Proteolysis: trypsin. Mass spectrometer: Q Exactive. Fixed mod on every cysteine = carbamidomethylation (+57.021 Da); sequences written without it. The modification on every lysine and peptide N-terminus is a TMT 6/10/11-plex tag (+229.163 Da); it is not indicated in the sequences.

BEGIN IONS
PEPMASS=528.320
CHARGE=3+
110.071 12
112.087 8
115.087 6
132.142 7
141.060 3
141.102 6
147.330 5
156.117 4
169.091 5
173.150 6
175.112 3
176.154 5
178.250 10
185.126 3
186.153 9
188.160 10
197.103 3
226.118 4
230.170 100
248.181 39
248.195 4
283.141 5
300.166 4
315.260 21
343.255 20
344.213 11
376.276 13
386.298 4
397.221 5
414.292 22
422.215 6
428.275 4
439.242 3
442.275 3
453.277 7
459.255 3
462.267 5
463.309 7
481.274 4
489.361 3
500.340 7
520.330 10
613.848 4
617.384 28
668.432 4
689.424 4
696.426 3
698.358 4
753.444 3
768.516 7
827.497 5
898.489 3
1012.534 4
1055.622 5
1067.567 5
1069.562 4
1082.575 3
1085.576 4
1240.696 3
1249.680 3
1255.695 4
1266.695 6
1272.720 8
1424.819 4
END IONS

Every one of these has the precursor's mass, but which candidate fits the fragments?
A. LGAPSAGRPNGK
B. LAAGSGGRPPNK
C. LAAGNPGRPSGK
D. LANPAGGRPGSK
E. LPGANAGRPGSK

Choice D, LANPAGGRPGSK. Counting the matched b and y ions gives 3 for A, 4 for B, 7 for C, 10 for D and 7 for E.

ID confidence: 99%
Assignments: [(112.087, "Imm-R-NH3"), (226.118, "PAG internal"), (230.170, "intact tag"), (283.141, "ANP internal"), (315.260, "a1"), (343.255, "b1"), (376.276, "y1"), (386.298, "a2"), (414.292, "b2"), (439.242, "PAGGR internal"), (463.309, "y2"), (500.340, "a3"), (520.330, "y3"), (617.384, "y4"), (668.432, "a5"), (696.426, "b5"), (753.444, "b6"), (1055.622, "y9"), (1240.696, "y11")]